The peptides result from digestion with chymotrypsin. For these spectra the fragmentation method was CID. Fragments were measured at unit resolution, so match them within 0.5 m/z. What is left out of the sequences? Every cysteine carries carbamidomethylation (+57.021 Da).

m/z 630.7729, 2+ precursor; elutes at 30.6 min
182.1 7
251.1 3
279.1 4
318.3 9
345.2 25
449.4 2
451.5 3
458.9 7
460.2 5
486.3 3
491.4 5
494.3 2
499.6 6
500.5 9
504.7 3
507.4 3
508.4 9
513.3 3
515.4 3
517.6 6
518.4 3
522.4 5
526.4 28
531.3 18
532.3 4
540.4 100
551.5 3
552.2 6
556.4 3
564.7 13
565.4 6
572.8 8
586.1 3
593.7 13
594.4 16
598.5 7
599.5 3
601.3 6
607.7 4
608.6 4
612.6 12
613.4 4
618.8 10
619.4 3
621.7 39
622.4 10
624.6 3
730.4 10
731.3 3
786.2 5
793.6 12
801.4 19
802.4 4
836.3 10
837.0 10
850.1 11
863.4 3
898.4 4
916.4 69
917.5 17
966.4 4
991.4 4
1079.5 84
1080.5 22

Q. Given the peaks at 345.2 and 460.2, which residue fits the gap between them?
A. Observed 115.0, residue mass 115.0, matched to aspartate (D).

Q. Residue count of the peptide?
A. It contains 10 residues.

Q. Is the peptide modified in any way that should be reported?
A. Modifications to report: none.

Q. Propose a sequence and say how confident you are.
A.
1. LRSEDEADYY (very strong, 99%)

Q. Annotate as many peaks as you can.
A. 182.1: y1, 345.2: y2, 460.2: y3, 486.3: b4, 513.3: y4-H2O, 531.3: y4, 532.3: y4 iso1, 540.4: b9++, 601.3: b5, 621.7: prec-H2O++, 730.4: b6, 731.3: b6 iso1, 801.4: b7, 802.4: b7 iso1, 898.4: b8-H2O, 916.4: b8, 917.5: b8 iso1, 991.4: y8, 1079.5: b9, 1080.5: b9 iso1

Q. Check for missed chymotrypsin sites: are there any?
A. 2 missed: after L1 and Y9.

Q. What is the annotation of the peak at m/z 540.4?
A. The peak at m/z 540.4 is the ion b9++, which here means the first 9 residues (LRSEDEADY), charge 2+.

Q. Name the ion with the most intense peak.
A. mz=540.4; ion=b9++; description=the first 9 residues (LRSEDEADY), charge 2+

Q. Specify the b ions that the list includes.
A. b4, b5, b6, b7, b8 and b9.